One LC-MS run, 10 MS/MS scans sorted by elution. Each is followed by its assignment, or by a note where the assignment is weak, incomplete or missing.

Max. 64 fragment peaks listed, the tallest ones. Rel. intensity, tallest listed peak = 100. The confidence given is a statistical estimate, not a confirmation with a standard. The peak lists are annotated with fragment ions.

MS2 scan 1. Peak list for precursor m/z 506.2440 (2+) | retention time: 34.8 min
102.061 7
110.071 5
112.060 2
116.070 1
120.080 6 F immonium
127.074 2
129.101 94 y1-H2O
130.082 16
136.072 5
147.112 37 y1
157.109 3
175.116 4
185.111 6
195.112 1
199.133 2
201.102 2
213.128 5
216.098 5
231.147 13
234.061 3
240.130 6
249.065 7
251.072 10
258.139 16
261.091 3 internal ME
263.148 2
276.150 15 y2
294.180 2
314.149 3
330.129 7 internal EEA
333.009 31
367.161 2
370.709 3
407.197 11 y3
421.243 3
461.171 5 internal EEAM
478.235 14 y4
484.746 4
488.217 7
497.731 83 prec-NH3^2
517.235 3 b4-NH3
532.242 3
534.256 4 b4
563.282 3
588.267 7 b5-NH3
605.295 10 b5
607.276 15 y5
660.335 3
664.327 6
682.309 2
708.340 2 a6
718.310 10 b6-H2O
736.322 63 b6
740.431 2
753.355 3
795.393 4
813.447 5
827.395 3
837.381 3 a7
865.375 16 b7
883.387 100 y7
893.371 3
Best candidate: KFEEAMEK
Certainty: 0.99
Modified residues: none
Molecular formula: C44H70N10O15S
Explained intensity: 70%
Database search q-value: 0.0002
Protein match: F-BAR domain-containing protein (HPBE_LOCUS9834, A0A3P7ZEG5)
Organism: Heligmosomoides polygyrus
Precursor neutral mass: 1010.473 Da
Termini: one end was not made by the enzyme

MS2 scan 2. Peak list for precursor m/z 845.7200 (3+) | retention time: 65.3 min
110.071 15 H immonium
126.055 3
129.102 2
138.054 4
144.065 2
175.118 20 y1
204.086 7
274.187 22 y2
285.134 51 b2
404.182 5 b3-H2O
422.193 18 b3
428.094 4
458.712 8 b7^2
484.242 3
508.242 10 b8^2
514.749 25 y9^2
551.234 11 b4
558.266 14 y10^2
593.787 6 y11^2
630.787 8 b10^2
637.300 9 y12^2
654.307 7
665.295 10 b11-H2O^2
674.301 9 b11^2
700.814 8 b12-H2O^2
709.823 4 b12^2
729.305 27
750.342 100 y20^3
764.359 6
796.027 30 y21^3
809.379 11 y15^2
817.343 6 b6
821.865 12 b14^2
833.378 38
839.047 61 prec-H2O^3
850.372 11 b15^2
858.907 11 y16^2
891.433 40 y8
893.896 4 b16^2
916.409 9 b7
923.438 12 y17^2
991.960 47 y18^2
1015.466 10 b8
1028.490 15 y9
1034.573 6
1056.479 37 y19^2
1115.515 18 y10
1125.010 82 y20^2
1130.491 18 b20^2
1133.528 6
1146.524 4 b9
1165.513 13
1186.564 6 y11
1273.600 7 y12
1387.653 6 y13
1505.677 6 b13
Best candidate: FHHEHEVVMNSASHGSWGTEVR with an M+2 precursor
Certainty: 0.99
Modified residues: none
Molecular formula: C109H157N35O34S
Explained intensity: 86%
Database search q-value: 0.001
Protein match: Galectin (HPBE_LOCUS11953, A0A183FUQ2)
Organism: Heligmosomoides polygyrus
Precursor neutral mass: 2534.138 Da (M+2 peak)

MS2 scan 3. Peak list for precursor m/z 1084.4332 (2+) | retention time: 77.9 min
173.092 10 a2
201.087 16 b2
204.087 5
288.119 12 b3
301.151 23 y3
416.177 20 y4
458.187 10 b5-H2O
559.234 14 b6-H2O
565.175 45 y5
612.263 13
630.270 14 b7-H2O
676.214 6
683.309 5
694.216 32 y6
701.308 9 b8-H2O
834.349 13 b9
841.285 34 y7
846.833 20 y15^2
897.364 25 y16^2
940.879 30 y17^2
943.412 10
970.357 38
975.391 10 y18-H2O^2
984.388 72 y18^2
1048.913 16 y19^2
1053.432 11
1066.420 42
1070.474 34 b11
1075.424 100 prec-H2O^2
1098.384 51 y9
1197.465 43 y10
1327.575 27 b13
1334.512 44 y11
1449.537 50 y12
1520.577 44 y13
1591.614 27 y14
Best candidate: AESSTTAADHVQEFEC[+45.9877]DN[-17.0265]GK
Certainty: 0.75
Precursor neutral mass: 2166.852 Da

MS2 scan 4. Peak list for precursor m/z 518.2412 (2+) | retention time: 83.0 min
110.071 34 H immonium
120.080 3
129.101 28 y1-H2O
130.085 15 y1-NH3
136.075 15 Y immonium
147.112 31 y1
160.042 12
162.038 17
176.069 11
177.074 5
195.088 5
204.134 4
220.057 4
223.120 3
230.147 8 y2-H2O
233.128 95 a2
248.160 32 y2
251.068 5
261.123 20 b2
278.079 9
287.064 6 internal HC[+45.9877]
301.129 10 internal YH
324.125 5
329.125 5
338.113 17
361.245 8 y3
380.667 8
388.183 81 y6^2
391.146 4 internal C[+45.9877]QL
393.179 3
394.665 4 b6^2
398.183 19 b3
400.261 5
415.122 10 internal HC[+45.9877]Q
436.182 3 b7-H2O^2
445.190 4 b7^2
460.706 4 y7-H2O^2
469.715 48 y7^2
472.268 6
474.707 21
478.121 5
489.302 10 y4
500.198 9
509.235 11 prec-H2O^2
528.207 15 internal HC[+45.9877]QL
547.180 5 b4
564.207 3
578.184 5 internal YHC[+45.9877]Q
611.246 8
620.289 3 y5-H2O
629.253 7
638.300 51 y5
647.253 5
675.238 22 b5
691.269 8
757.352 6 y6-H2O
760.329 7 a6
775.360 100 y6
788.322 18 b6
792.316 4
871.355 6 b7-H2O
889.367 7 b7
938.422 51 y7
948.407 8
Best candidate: PYHC[+45.9877]QLTK
Certainty: 0.99
Modified residues: methylthio (MMTS) blocking on C4
Molecular formula: C45H70N12O12S2
Explained intensity: 79%
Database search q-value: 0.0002
Protein match: Sushi domain-containing protein (HPBE_LOCUS13571, A0A183FY74)
Organism: Heligmosomoides polygyrus
Precursor neutral mass: 1034.468 Da
Termini: one end was not made by the enzyme

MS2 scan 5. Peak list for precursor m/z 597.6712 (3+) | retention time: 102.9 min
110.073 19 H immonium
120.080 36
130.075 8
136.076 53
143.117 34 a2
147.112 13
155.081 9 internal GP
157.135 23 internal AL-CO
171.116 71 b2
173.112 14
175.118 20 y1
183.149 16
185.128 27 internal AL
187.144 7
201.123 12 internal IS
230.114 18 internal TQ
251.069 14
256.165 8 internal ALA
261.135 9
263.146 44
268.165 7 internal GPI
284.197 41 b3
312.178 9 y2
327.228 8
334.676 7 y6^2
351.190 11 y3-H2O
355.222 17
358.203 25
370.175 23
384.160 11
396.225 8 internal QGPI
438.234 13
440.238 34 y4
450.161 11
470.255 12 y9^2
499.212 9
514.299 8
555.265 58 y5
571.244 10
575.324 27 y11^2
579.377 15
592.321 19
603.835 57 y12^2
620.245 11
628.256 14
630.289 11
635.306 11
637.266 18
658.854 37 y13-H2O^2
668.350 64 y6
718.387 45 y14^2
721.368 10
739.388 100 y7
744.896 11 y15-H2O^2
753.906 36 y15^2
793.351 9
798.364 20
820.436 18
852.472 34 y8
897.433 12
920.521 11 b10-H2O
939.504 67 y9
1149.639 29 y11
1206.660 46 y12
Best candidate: VALATQGPISIAIDAGHR with an M+1 precursor
Certainty: 0.99
Modified residues: none
Molecular formula: C78H132N24O24
Explained intensity: 66%
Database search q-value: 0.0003
Protein match: Cathepsin L-like (HPBE_LOCUS21889, A0A183GH66)
Organism: Heligmosomoides polygyrus
Precursor neutral mass: 1789.992 Da (M+1 peak)

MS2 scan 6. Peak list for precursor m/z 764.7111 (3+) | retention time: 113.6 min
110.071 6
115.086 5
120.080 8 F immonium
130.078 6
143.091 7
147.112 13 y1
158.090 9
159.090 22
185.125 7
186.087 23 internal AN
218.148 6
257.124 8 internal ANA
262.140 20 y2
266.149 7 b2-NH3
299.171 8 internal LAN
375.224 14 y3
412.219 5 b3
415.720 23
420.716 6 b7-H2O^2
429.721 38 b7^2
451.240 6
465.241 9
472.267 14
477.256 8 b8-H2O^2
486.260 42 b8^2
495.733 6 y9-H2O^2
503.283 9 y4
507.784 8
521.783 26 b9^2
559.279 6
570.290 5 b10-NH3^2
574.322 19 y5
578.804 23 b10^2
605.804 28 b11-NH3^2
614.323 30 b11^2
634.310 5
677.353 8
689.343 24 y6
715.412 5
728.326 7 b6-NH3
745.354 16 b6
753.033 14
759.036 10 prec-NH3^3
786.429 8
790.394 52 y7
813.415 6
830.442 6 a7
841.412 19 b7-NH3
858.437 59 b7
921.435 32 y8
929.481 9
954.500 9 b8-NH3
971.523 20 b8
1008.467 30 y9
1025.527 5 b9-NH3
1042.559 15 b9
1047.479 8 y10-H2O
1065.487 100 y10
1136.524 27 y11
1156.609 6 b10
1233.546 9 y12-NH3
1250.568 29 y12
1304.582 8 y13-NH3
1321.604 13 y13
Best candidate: [+26.0157]-QKEFEGLLANAGSMTDAQIDK
Certainty: 0.85
Modified residues: an acetaldehyde adduct on the N-terminus
Explained intensity: 82%
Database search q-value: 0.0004
Protein match: DUF148 domain-containing protein (HPBE_LOCUS24191, A0A183GNC2)
Organism: Heligmosomoides polygyrus
Precursor neutral mass: 2291.111 Da

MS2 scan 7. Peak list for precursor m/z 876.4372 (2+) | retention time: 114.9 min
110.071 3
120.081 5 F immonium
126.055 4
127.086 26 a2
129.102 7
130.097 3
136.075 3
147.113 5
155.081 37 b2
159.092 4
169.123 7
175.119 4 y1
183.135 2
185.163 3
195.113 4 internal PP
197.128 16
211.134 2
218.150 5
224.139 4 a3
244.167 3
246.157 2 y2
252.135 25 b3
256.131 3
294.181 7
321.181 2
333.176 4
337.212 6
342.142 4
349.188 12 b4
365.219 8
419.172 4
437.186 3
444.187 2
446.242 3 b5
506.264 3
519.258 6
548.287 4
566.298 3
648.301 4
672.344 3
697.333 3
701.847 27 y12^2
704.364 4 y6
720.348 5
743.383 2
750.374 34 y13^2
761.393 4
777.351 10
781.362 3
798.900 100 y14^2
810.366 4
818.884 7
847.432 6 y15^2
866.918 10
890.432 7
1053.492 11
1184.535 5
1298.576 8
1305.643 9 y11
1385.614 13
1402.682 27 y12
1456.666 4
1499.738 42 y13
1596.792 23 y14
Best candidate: GPPPPPFLEDVTEEAR with an M+1 precursor
Certainty: 0.99
Modified residues: none
Molecular formula: C79H119N19O26
Explained intensity: 63%
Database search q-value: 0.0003
Protein match: DUF148 domain-containing protein (HPBE_LOCUS12817, A0A183FWJ5)
Organism: Heligmosomoides polygyrus
Precursor neutral mass: 1750.860 Da (M+1 peak)

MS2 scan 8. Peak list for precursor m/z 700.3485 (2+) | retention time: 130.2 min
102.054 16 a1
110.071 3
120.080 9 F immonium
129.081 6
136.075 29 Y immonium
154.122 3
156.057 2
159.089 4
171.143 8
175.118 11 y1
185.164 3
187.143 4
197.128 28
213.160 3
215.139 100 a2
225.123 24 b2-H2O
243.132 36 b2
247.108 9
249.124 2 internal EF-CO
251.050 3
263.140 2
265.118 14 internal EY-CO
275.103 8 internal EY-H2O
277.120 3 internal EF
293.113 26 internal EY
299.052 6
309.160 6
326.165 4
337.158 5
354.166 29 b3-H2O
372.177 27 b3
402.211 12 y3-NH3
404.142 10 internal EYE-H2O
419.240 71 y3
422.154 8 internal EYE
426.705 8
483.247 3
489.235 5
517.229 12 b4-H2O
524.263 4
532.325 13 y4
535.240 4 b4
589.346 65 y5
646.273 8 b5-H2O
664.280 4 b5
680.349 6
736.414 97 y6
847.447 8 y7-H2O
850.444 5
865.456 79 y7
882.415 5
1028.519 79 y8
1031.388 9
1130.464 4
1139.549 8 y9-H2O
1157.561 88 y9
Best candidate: EIEYEFGLPFR
Certainty: 0.99
Modified residues: none
Molecular formula: C67H94N14O19
Explained intensity: 86%
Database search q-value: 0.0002
Precursor neutral mass: 1398.682 Da
Termini: one end was not made by the enzyme

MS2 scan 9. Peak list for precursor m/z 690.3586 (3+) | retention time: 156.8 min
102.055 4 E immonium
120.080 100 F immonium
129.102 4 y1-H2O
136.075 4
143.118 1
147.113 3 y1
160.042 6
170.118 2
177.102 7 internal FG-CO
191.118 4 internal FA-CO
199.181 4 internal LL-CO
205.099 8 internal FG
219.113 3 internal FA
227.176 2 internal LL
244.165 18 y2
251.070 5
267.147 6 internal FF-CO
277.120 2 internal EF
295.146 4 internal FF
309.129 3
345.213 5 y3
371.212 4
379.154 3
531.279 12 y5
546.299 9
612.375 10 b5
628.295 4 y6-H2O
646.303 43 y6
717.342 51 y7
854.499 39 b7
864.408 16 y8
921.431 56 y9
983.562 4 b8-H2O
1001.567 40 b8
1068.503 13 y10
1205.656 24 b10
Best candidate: KLEQLLEFFGFAN[+0.9840]GETPK
Certainty: 0.99
Modified residues: deamidation on N13
Molecular formula: C97H145N21O29
Explained intensity: 93%
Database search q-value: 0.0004
Protein match: C-type lectin domain-containing protein (HPBE_LOCUS14505, A0A3P7ZD72)
Organism: Heligmosomoides polygyrus
Precursor neutral mass: 2068.054 Da

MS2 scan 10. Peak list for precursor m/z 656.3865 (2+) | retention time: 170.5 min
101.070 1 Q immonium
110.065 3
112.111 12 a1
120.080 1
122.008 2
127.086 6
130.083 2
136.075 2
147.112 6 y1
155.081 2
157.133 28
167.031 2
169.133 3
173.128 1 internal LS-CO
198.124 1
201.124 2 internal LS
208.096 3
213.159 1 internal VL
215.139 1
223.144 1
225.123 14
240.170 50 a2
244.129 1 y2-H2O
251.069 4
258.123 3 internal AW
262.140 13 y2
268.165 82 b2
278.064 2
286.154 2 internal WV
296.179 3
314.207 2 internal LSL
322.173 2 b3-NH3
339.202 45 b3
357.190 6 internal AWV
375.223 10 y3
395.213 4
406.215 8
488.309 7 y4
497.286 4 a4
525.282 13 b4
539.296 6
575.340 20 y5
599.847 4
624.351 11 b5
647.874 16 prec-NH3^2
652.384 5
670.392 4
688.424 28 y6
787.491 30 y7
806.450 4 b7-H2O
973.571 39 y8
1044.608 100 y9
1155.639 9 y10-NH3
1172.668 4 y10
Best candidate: [+26.0157]-IQAWVLSLLDK
Certainty: 0.90
Modified residues: an acetaldehyde adduct on the N-terminus
Explained intensity: 82%
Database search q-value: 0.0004
Protein match: Large ribosomal subunit protein uL10 (HPBE_LOCUS182, A0A183F257)
Organism: Heligmosomoides polygyrus
Precursor neutral mass: 1310.758 Da

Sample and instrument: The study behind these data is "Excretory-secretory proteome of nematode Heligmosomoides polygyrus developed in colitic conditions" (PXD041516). The sample was sourced from Heligmosomoides polygyrus bakeri. L4 larvae collected 6 days post infection, cultured in vitro by sex; excretory-secretory proteins trypsin digested; LC-MS/MS on LTQ Orbitrap Elite (HCD); Mascot search against NCBInr Nematoda. Sample details: material: excretory-secretory products; time: L4 stage (6 days post infection). Digestion of the proteins employed trypsin. The instrument in this experiment was LTQ Orbitrap Elite.